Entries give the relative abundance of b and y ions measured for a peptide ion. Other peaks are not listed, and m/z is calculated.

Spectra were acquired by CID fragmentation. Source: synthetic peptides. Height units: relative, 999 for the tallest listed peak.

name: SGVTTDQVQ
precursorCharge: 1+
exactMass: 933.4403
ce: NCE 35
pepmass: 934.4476
mz: [345.177,374.203,446.225,489.230,561.251,590.278,689.310,691.326,788.378,790.394]
RelativeIntensity: [10,20,30,30,50,50,160,120,999,30]
ann: ["b4+","y3+","b5+","y4+","b6+","y5+","b7+","y6+","b8+","y7+"]

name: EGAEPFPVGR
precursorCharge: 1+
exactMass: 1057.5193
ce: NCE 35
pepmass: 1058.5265
mz: [428.262,631.272,672.383,801.425,827.393,872.462,884.415,929.484]
RelativeIntensity: [50,20,999,10,30,30,20,509]
ann: ["y4+","b6+","y6+","y7+","b8+","y8+","b9+","y9+"]

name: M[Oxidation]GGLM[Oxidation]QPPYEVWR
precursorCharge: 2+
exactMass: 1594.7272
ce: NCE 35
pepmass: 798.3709
mz: [262.086,361.198,375.170,425.216,460.267,473.743,522.205,589.309,611.290,650.264,696.342,724.853,747.316,752.373,844.369,849.425,946.478,1007.432,1074.537,1136.475,1221.572,1235.543,1334.656,1421.623,1448.699]
RelativeIntensity: [20,100,40,20,90,20,90,120,40,260,50,90,60,50,20,90,999,70,190,70,110,90,20,70,20]
ann: ["b3+","y2+","b4+","y6++","y3+","y7++","b5+","y4+","y9++","b6+","y11++","y12++","b7+","y5+","b8+","y6+","y7+","b9+","y8+","b10+","y9+","b11+","y10+","b12+","y12+"]

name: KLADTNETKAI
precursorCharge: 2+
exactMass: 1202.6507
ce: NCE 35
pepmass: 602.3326
mz: [203.139,242.186,313.223,331.234,338.187,428.250,432.282,446.225,501.267,529.298,536.785,538.285,561.324,643.341,675.367,772.384,776.415,873.431,891.442,962.479,1001.526,1075.563]
RelativeIntensity: [95,36,48,107,36,285,166,24,250,83,999,107,83,59,59,297,309,714,107,214,309,250]
ann: ["y2+","b2+","b3+","y3+","y6++","b4+","y4+","y8++","b9++","b5+","b10++","y10++","y5+","b6+","y6+","b7+","y7+","b8+","y8+","y9+","b9+","y10+"]

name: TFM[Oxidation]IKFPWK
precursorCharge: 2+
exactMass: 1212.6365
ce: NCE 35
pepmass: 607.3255
mz: [249.123,333.192,396.159,430.245,441.233,483.267,509.243,534.273,556.802,577.313,637.338,705.408,784.406,818.492,881.459,965.528,1067.538]
RelativeIntensity: [89,67,244,333,22,999,133,89,244,621,44,311,222,333,44,266,178]
ann: ["b2+","y2+","b3+","y3+","b7++","y7++","b4+","b8++","y8++","y4+","b5+","y5+","b6+","y6+","b7+","y7+","b8+"]